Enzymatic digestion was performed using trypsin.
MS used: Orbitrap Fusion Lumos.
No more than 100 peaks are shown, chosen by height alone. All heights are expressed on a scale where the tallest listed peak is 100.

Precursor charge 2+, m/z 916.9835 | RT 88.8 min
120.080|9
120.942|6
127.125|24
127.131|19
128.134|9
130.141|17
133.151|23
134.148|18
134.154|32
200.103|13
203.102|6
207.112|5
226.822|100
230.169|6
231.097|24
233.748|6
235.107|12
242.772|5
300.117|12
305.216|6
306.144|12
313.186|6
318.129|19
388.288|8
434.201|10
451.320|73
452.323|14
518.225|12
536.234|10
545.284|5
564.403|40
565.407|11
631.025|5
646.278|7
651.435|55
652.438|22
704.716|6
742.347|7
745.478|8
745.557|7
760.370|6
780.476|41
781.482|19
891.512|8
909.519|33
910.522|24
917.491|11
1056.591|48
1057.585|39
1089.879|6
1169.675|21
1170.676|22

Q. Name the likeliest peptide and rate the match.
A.
  TESFAQLFEESLK(+304.21), 99%

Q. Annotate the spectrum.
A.
imm. F	120.080
reporter ion	127.125
reporter ion	127.131
reporter ion	128.134
reporter ion	130.141
reporter ion	133.151
reporter ion	134.148
reporter ion	134.154
internal AQ	200.103
a2	203.102
internal SF-CO	207.112
b2	231.097
internal SF	235.107
b3-H2O	300.117
cleaved tag	305.216
internal SFA	306.144
internal AQL	313.186
b3	318.129
internal SFAQ	434.201
y1	451.320
y1 isotope	452.323
b5-H2O	518.225
b5	536.234
y2	564.403
y2 isotope	565.407
b6-H2O	646.278
y3	651.435
y3 isotope	652.438
y4	780.476
y4 isotope	781.482
y5-H2O	891.512
y5	909.519
y5 isotope	910.522
y6	1056.591
y6 isotope	1057.585
y7	1169.675
y7 isotope	1170.676

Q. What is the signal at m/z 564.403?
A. Peak at m/z 564.403, assigned y2: the last 2 residues (LK), charge 1+.

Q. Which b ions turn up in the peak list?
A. b2, b3 and b5.